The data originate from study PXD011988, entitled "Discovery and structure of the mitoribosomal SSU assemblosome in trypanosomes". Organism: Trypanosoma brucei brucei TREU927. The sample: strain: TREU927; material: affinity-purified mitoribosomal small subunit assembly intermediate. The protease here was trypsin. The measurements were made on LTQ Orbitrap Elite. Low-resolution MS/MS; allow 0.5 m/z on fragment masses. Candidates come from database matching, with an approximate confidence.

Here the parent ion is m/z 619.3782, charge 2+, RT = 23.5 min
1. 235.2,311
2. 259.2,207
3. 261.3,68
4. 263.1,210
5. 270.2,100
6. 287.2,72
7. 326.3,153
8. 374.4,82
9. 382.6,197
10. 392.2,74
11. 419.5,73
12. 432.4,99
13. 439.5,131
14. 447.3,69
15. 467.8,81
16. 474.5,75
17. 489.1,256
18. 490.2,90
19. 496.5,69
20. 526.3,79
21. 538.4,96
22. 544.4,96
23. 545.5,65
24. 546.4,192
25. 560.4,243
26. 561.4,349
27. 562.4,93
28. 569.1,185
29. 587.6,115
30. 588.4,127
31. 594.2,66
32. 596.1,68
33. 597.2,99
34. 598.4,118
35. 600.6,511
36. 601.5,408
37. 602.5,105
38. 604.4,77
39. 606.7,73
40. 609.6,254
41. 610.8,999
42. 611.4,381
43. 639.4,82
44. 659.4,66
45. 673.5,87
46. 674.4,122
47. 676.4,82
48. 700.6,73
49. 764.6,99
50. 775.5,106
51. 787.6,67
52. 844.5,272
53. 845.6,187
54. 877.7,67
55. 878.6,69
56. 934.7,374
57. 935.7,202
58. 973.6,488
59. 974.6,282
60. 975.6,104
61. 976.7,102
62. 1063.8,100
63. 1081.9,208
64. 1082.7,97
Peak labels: y4+ 474.5 | y5+ 587.6 | y6+ 700.6 | y7++ 419.5 | y8+ 934.7 | y8++ 467.8 | y9+ 1081.9 | b4+ 538.4 | b6+ 764.6 | b7+ 877.7 | b7++ 439.5 | b9+ 1063.8 | b2-NH3+ 287.2 | parent-H2O++ 610.8 | y8+ M+1 935.7 | y9+ M+1 1082.7
ID: RFPHIILVSR
Certainty: very strong, 99%
Lower-ranked matches: none
Elemental formula: C58H96N18O12 | Cleavages seen: 8 of 9